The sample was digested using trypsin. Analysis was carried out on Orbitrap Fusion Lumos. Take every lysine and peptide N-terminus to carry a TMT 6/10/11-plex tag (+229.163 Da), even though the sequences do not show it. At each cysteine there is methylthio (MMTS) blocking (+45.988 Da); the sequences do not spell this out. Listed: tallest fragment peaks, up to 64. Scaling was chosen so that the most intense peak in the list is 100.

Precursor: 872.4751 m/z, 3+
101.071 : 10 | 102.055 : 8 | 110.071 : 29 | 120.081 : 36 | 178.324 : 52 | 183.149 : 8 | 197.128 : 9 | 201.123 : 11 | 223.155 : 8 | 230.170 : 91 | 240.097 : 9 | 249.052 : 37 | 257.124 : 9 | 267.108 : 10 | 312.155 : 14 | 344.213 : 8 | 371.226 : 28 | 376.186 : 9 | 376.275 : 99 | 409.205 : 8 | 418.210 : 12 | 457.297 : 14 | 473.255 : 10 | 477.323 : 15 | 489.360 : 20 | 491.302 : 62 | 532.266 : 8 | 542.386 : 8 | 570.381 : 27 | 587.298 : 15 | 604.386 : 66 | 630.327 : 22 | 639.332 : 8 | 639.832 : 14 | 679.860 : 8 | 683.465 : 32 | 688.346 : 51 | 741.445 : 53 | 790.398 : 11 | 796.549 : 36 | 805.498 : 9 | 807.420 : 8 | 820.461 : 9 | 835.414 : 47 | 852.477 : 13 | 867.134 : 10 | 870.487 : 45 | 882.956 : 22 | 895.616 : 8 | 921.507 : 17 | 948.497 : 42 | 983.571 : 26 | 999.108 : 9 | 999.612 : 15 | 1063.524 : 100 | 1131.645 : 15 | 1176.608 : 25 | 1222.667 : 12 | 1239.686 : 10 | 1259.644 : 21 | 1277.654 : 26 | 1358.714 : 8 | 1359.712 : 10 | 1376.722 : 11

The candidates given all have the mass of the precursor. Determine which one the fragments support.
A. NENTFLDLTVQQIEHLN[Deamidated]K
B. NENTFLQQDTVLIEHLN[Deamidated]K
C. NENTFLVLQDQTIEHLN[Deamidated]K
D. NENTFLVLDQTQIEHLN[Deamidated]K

A, namely NENTFLDLTVQQIEHLN[Deamidated]K. Totals of matched b and y ions: 18 for A, 13 for B, 13 for C and 13 for D.

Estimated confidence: 99%
Explained peaks:
mz,ion
101.071,imm Q
102.055,imm E
110.071,imm H
120.081,imm F
201.123,internal-TV
230.170,cleaved tag
257.124,internal-QQ
267.108,internal-EH
344.213,b1
371.226,y4^2
376.186,internal-FLD
376.275,y1
473.255,b2
491.302,y2
587.298,b3
604.386,y3
688.346,b4
741.445,y4
807.420,a5
835.414,b5
852.477,y5-H2O
870.487,y5
948.497,b6
983.571,y6
1063.524,b7
1176.608,b8
1222.667,y8-NH3
1239.686,y8
1259.644,b9-H2O
1277.654,b9
1358.714,b10-H2O
1359.712,b10-H2O isotope
1376.722,b10